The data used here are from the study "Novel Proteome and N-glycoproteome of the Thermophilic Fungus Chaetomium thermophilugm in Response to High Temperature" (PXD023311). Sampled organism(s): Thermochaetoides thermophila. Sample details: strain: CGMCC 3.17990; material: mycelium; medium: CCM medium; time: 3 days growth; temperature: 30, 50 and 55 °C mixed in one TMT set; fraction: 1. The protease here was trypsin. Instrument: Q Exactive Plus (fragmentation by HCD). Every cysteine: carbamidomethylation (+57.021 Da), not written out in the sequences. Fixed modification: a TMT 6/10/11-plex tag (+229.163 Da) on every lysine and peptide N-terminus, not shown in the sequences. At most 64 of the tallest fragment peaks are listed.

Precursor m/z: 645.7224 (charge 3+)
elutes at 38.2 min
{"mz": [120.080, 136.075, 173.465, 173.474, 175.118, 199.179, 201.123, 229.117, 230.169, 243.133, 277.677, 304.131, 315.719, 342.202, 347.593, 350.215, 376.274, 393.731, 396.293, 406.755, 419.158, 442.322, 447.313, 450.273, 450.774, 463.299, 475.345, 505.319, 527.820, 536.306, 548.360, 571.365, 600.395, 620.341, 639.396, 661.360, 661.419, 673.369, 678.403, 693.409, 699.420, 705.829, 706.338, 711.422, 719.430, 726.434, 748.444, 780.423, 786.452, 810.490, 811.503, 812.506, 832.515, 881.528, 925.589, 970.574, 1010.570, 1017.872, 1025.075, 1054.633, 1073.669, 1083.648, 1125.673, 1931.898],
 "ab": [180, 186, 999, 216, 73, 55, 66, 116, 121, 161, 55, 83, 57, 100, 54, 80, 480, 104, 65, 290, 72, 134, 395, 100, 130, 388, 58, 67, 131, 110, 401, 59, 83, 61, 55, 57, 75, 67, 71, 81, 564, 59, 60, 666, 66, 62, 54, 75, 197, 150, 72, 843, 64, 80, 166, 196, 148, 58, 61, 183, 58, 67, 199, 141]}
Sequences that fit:
#1 VIEQLLEAVYTAK, 0.99
Formula: C84[13C]8H153N17[15N]2O25
Monoisotopic mass: 1934.1494 Da
Backbone bonds with an ion: 11 of 12
Source protein: V-type proton ATPase subunit G (CTHT_0045530, G0S9E2)
Taxon: Chaetomium thermophilum
Peak identities: y1 = 376.274, y2 = 447.313, y3 = 548.360, y4 = 711.422, y5 = 810.490, y6 = 881.528, y7 = 1010.570, b2 = 442.322, b3 = 571.365, b4 = 699.420, b5 = 812.506, b6 = 925.589, b7 = 1054.633, b8 = 1125.673, y4-H2O = 693.409, internal-IE = 243.133, immonium Y = 136.075, whole tag = 230.169